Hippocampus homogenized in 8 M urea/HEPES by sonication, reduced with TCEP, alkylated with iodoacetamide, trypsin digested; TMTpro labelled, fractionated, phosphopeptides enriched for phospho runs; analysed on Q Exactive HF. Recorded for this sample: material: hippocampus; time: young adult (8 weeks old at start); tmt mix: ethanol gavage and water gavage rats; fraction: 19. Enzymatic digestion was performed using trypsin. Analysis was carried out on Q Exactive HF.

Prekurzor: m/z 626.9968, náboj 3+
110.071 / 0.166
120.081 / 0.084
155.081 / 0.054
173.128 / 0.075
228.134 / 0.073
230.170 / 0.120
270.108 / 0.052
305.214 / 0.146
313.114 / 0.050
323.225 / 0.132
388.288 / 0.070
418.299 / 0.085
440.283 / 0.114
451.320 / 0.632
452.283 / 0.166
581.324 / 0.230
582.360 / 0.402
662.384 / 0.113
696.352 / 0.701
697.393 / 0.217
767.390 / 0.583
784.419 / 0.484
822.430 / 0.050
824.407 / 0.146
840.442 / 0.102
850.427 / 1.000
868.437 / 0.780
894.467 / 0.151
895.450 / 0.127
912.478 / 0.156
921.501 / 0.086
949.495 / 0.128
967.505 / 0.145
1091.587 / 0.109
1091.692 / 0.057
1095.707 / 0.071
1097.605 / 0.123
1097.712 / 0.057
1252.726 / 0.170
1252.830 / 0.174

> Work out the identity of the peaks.
y1 451.320, y2 582.360, y3 697.393, y4 784.419, y5 912.478, b1 452.283, b2 581.324, b3 696.352, b4 767.390, b5 868.437, b6 967.505, y5-H2O 894.467, y5-NH3 895.450, b5-H2O 850.427, b6-H2O 949.495, a5 840.442, internal VQ 228.134, immonium F 120.081, whole tag 305.214

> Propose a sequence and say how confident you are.
(+304.21)-FEDATVQSDMK(+304.21), probability 99%

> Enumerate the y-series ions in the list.
y1, y2, y3, y4 and y5.